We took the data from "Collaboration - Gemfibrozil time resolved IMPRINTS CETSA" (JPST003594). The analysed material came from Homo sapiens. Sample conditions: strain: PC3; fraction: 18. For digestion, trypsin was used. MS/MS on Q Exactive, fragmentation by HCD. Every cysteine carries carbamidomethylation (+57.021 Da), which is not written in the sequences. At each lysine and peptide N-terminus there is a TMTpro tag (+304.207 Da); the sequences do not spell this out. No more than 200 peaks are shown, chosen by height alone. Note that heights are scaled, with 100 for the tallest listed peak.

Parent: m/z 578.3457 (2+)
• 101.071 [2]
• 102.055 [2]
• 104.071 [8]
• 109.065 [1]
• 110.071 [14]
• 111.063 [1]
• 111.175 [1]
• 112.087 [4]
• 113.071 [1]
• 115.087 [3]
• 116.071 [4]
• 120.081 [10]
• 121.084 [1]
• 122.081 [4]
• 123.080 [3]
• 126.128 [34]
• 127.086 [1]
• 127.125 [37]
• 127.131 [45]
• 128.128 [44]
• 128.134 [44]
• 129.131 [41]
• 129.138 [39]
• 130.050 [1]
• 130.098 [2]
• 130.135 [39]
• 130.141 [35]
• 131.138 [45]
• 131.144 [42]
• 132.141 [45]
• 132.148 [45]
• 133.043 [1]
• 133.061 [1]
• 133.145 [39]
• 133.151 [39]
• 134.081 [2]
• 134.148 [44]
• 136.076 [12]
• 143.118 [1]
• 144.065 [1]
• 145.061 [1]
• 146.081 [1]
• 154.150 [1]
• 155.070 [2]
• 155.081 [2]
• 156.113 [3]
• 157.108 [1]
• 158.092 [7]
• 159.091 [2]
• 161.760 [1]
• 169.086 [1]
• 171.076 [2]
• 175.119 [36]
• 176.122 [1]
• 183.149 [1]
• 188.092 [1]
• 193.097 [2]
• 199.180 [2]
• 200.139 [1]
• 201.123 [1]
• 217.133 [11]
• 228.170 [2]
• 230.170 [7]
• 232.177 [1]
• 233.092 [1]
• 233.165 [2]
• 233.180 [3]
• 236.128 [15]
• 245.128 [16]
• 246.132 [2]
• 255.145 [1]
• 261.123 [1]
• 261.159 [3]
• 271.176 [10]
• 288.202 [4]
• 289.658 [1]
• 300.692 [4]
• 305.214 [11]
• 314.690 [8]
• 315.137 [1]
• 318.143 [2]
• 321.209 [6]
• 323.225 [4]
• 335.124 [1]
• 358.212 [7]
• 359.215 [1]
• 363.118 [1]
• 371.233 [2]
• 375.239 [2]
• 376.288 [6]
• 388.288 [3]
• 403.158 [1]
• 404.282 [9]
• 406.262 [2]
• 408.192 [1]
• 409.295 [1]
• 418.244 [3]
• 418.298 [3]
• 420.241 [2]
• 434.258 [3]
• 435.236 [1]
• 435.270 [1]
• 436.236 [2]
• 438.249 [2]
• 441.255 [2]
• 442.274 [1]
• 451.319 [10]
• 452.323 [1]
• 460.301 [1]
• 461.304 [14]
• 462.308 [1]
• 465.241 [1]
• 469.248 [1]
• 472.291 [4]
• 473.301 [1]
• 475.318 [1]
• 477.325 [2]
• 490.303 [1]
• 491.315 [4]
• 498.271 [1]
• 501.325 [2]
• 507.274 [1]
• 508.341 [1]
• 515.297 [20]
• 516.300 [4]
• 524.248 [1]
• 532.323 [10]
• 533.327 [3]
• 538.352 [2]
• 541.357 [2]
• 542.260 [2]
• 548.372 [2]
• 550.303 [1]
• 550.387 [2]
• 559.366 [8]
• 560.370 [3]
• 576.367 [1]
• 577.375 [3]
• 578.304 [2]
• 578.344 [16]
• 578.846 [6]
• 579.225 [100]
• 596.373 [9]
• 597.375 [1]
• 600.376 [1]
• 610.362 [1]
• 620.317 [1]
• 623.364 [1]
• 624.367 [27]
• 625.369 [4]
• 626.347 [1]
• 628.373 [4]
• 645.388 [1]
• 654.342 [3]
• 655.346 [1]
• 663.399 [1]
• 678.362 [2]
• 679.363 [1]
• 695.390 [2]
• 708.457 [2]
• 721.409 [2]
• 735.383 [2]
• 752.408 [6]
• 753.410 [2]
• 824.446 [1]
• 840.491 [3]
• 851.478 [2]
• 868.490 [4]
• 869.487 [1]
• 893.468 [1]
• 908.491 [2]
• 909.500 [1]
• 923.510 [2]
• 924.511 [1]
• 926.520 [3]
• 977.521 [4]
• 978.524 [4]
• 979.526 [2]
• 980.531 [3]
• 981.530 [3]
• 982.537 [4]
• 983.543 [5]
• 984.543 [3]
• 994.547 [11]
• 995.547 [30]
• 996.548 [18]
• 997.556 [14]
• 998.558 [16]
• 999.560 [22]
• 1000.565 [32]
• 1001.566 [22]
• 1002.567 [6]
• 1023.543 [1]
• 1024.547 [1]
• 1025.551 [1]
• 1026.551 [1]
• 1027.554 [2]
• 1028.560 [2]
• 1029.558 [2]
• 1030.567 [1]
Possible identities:
1. VGYPFLR (0.99)
PTMs: only the fixed ones
Chemical formula: C50[13C]7H87N11[15N]2O12
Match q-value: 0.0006
Organism: Homo sapiens
Stretches of unproven order: none
Assigned peaks:
132.141 → reporter ion
131.138 → reporter ion
127.131 → reporter ion
132.148 → reporter ion
128.134 → reporter ion
134.148 → reporter ion
128.128 → reporter ion
131.144 → reporter ion
129.131 → reporter ion
130.135 → reporter ion
133.151 → reporter ion
133.145 → reporter ion
129.138 → reporter ion
127.125 → reporter ion
175.119 → y1
130.141 → reporter ion
126.128 → reporter ion
624.367 → b3
515.297 → y4-NH3
578.344 → precursor++
461.304 → b2
136.076 → imm Y
305.214 → whole tag
120.081 → imm F
532.323 → y4
271.176 → y2-NH3
404.282 → b1
596.373 → a3
158.092 → y1-NH3
358.212 → internal PFL
752.408 → y6
578.846 → precursor++ iso1
376.288 → a1
288.202 → y2
868.490 → b5
625.369 → b3 iso1
516.300 → y4-NH3 iso1
112.087 → imm R-NH3
840.491 → a5
533.327 → y4 iso1
418.244 → y3-NH3
695.390 → y5
678.362 → y5-NH3
318.143 → internal GYP
753.410 → y6 iso1
735.383 → y6-NH3
408.192 → internal YPF
157.108 → y1-H2O
176.122 → y1 iso1
435.270 → y3
359.215 → internal PFL iso1
869.487 → b5 iso1
462.308 → b2 iso1
597.375 → a3 iso1
679.363 → y5-NH3 iso1
121.084 → imm F iso1